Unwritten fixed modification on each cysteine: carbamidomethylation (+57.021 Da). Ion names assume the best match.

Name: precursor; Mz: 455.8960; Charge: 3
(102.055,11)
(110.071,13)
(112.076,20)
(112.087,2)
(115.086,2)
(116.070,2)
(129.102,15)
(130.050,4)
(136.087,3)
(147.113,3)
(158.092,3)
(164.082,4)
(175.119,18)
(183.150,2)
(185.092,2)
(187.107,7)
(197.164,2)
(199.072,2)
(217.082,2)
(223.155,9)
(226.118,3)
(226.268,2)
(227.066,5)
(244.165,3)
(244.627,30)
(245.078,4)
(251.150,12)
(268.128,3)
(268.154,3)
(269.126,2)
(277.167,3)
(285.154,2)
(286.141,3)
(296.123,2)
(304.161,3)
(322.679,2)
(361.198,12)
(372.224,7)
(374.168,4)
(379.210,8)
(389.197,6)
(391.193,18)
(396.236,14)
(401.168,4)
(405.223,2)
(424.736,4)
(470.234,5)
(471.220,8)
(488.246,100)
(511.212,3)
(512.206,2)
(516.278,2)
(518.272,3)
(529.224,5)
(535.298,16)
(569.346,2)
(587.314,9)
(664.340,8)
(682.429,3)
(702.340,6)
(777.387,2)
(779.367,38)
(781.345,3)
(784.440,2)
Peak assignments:
175.119  y_1
304.161  y_2
391.193  y_3
488.246  y_4
244.627  y_4^2
587.314  y_5
702.340  y_6
251.150  b_2
379.210  b_3
535.298  b_4
268.154  b_4^2
664.340  b_5
779.367  b_6
158.092  y_1-NH3
374.168  y_3-NH3
470.234  y_4-H2O
471.220  y_4-NH3
285.154  y_5-H2O^2
361.198  b_3-H2O
518.272  b_4-NH3
223.155  a_2
185.092  internal PS
199.072  internal SE-H2O
217.082  internal SE
227.066  internal ED-H2O
245.078  internal ED
268.128  internal K(fo)E-H2O
286.141  internal K(fo)E
401.168  internal K(fo)ED
529.224  internal QK(fo)ED
102.055  E immonium
110.071  H immonium
112.087  R-NH3 immonium
Potential peptides: {"HIQK(fo)EDVPSER": "90%"}
PTMs: formylation on K4
Elemental formula: C57H92N18O21
Monoisotopic mass: 1364.6684 Da
Intensity explained: 74%
Cleavages seen: 9 of 10
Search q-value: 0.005
Source protein: Alpha-S1-casein (CSN1S1, P02662)
Protein positions: 95-105
Measured neutral mass: 1364.666 Da
Order not shown by the fragments: H1-I2

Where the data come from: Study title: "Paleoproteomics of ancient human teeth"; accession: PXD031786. The sample was prepared from Homo sapiens. Sample details: material: ancient tooth. The digest was prepared with trypsin. MS instrument: Orbitrap Exploris 480.